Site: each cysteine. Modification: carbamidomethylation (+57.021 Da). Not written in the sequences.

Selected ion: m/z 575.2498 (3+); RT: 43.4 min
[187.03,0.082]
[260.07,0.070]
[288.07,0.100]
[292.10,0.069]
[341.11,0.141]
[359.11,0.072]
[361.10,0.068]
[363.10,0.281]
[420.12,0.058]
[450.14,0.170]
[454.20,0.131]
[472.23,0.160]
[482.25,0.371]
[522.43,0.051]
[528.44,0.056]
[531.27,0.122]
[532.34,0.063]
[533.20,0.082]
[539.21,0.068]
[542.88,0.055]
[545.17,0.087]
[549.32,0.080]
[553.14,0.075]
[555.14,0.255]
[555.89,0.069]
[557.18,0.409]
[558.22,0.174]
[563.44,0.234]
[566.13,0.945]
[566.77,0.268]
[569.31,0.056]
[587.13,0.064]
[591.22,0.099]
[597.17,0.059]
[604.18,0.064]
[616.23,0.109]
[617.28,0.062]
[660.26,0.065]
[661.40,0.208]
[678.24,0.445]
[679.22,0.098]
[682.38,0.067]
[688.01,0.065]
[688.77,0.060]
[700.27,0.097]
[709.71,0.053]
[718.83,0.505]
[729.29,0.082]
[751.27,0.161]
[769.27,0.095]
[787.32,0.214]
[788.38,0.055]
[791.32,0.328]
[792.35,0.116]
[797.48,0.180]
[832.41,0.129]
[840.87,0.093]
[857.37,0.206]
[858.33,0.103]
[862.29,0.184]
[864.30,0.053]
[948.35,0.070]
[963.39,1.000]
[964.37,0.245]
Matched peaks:
- 361.10: y3 +ADR
- 531.27: y5 +GL
- 660.26: y6 +E
- 604.18: y10^2
- 661.40: y11^2 +N
- 718.83: y12^2 +D
- 288.07: b2 +[+26.0157]-NF
- 533.20: b8^2
- 597.17: b9^2 +E
- 682.38: b11^2 +GL
- 260.07: a2
Top candidate: [+26.0157]-NFDNM[+15.9949]REDEGLADR
Certainty: doubtful, 30%
Precursor neutral mass: 1722.728 Da

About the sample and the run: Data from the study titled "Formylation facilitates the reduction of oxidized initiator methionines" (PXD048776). The specimen is from Escherichia coli. Experimental condition: method: C18 nanoLC, Orbitrap Fusion Lumos, positive mode, DDA CID. Cleaved with trypsin. Method used for fragmentation: CID. Fragments were measured at unit resolution, so match them within 0.5 m/z.